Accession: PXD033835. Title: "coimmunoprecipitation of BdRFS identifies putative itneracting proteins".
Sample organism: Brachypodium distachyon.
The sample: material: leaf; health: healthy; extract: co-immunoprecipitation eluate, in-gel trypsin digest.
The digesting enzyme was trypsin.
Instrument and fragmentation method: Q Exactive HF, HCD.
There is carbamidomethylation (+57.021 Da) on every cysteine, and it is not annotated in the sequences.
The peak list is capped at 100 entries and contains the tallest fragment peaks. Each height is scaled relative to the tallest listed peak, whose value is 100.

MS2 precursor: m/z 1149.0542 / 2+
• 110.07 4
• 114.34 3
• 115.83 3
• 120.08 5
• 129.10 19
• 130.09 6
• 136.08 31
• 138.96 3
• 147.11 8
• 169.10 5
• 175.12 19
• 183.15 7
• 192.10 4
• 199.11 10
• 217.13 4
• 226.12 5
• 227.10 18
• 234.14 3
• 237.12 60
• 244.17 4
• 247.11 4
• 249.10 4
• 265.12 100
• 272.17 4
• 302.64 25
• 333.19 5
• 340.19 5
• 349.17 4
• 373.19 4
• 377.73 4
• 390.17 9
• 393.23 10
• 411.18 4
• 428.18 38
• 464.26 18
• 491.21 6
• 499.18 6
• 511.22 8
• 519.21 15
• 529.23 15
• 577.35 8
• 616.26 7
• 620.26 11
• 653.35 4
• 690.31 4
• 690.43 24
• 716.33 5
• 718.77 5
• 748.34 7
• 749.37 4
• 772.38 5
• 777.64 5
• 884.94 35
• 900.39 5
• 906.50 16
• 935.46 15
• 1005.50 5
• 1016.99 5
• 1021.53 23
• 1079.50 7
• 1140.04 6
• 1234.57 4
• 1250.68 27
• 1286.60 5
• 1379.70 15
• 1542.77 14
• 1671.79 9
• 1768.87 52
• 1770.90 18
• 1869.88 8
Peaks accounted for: {"y1 +R": 175.12, "y3 +AF": 393.23, "y4 +A": 464.26, "y5 +L": 577.35, "y6 +I": 690.43, "y8 +TD": 906.50, "y9 +D": 1021.53, "y11 +TK": 1250.68, "y12 +E": 1379.70, "y13 +Y": 1542.77, "y15 +PE": 1768.87, "y15++": 884.94, "y16++ +T": 935.46, "y17++ +Y": 1016.99, "b2 +TY": 265.12, "b3 +Y": 428.18, "b4 +T": 529.23, "b2-H2O": 247.11, "b4-H2O": 511.22, "b7-H2O": 900.39, "a2": 237.12, "p-H2O++": 1140.04, "internal TP": 199.11, "internal PE": 227.10, "internal PEY": 390.17, "internal YTPE": 491.21, "internal PEYE": 519.21, "internal PEYET": 620.26, "F immonium": 120.08, "Y immonium": 136.08}
Assignment: TYYTPEYETKDTDILAAFR
Confidence: 99%
Other possibilities: nothing close
Intensity explained: 72%
Backbone bonds with an ion: 13 of 18
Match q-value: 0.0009
Precursor neutral mass: 2296.094 Da